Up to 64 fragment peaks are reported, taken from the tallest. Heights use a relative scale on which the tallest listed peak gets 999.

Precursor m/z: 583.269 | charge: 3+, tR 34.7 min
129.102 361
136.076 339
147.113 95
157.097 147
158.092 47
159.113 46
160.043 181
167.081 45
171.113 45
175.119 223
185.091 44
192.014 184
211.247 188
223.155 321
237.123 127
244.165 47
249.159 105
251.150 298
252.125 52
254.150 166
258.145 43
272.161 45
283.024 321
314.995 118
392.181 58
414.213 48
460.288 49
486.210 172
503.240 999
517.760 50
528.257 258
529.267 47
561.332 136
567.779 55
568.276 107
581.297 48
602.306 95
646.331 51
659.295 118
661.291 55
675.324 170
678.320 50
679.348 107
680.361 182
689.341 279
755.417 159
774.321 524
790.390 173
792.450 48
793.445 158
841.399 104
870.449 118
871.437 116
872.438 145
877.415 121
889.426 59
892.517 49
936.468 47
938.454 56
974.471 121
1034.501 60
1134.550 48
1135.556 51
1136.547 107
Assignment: HIYNMDPSTSVPC[Carbamidomethyl]AR
Reliability: secure
Molecular formula: C73H114N22O24S2; Theoretical neutral mass: 1746.7818 Da; Explained intensity: 49%; Backbone bonds with an ion: 11 of 14; Source protein: Laminin subunit alpha-4 (LAMA4, Q16363); Protein positions: 1023-1037; Observed mass: 1746.785 Da; Residues the ladder does not order: H1-I2, P12-A14
Annotated peaks:
129.102 361 ?
136.076 339 immonium Y
147.113 95 ?
157.097 147 int PS-CO
158.092 47 y1-NH3
159.113 46 ?
160.043 181 ?
167.081 45 int PS-H2O
171.113 45 ?
175.119 223 y1
185.091 44 int PS
192.014 184 ?
211.247 188 ?
223.155 321 a2
237.123 127 ?
244.165 47 ?
249.159 105 ?
251.150 298 b2
252.125 52 y4^2
254.150 166 ?
258.145 43 ?
272.161 45 ?
283.024 321 ?
314.995 118 ?
392.181 58 ?
414.213 48 b3
460.288 49 ?
486.210 172 y4-NH3
503.240 999 y4
517.760 50 ?
528.257 258 b4
529.267 47 ?
561.332 136 ?
567.779 55 ?
568.276 107 ?
581.297 48 ?
602.306 95 y5
646.331 51 ?
659.295 118 b5
661.291 55 ?
675.324 170 ?
678.320 50 ?
679.348 107 ?
680.361 182 ?
689.341 279 y6
755.417 159 ?
774.321 524 b6
790.390 173 y7
792.450 48 ?
793.445 158 ?
841.399 104 ?
870.449 118 ?
871.437 116 ?
872.438 145 ?
877.415 121 y8
889.426 59 ?
892.517 49 ?
936.468 47 ?
938.454 56 ?
974.471 121 y9
1034.501 60 ?
1134.550 48 ?
1135.556 51 ?
1136.547 107 ?

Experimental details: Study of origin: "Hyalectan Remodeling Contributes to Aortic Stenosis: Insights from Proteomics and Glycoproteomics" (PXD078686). The sample was obtained from Homo sapiens. Digestion was done with trypsin. Fragmentation: HCD; instrument: Q Exactive HF.